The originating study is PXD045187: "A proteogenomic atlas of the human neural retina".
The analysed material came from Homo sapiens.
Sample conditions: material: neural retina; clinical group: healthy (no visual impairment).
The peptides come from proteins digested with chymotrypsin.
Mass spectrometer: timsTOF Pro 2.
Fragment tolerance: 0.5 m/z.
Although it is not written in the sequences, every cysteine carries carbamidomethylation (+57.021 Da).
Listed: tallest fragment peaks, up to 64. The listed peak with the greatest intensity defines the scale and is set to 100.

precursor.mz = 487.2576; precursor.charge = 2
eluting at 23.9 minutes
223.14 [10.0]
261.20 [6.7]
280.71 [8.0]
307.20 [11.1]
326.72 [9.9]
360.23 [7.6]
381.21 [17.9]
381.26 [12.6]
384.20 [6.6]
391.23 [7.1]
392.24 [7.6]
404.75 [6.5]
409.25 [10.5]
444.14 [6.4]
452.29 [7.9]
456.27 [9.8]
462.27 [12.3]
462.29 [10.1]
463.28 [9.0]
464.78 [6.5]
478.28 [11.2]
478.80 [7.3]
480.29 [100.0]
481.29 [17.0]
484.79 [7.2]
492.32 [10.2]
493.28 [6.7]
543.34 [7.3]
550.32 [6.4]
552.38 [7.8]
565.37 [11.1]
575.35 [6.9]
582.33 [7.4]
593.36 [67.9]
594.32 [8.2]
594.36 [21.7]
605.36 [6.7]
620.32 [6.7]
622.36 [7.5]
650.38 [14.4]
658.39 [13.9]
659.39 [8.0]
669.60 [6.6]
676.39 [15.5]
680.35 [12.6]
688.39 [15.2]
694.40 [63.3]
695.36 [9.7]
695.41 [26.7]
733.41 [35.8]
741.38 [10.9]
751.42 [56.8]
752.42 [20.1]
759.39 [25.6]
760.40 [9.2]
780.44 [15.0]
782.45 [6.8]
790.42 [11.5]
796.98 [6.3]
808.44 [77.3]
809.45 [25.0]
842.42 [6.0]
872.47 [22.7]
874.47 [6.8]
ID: TLGHAITGGF - 0.99
PTMs: none
Precursor mass error: -2.3 ppm
Explained intensity: 67%
Cleavages seen: 8 of 9
Taxon: Homo sapiens
Neutral mass: 972.501 Da
Fragment ions:
223.14 [10.0] <y2>
261.20 [6.7] <?>
280.71 [8.0] <?>
307.20 [11.1] <?>
326.72 [9.9] <?>
360.23 [7.6] <?>
381.21 [17.9] <y4>
381.26 [12.6] <?>
384.20 [6.6] <?>
391.23 [7.1] <b4-H2O>
392.24 [7.6] <b4-NH3>
404.75 [6.5] <?>
409.25 [10.5] <b4>
444.14 [6.4] <?>
452.29 [7.9] <a5>
456.27 [9.8] <?>
462.27 [12.3] <b5-H2O>
462.29 [10.1] <?>
463.28 [9.0] <?>
464.78 [6.5] <?>
478.28 [11.2] <precursor-H2O²⁺>
478.80 [7.3] <?>
480.29 [100.0] <b5>
481.29 [17.0] <b5 13C>
484.79 [7.2] <?>
492.32 [10.2] <?>
493.28 [6.7] <?>
543.34 [7.3] <?>
550.32 [6.4] <?>
552.38 [7.8] <?>
565.37 [11.1] <y6>
575.35 [6.9] <b6-H2O>
582.33 [7.4] <?>
593.36 [67.9] <b6>
594.32 [8.2] <b6 13C>
594.36 [21.7] <?>
605.36 [6.7] <?>
620.32 [6.7] <?>
622.36 [7.5] <?>
650.38 [14.4] <?>
658.39 [13.9] <?>
659.39 [8.0] <?>
669.60 [6.6] <?>
676.39 [15.5] <b7-H2O>
680.35 [12.6] <?>
688.39 [15.2] <?>
694.40 [63.3] <b7>
695.36 [9.7] <b7 13C>
695.41 [26.7] <?>
733.41 [35.8] <b8-H2O>
741.38 [10.9] <y8-H2O>
751.42 [56.8] <b8>
752.42 [20.1] <b8 13C>
759.39 [25.6] <y8>
760.40 [9.2] <y8 13C>
780.44 [15.0] <a9>
782.45 [6.8] <?>
790.42 [11.5] <b9-H2O>
796.98 [6.3] <?>
808.44 [77.3] <b9>
809.45 [25.0] <b9 13C>
842.42 [6.0] <?>
872.47 [22.7] <y9>
874.47 [6.8] <?>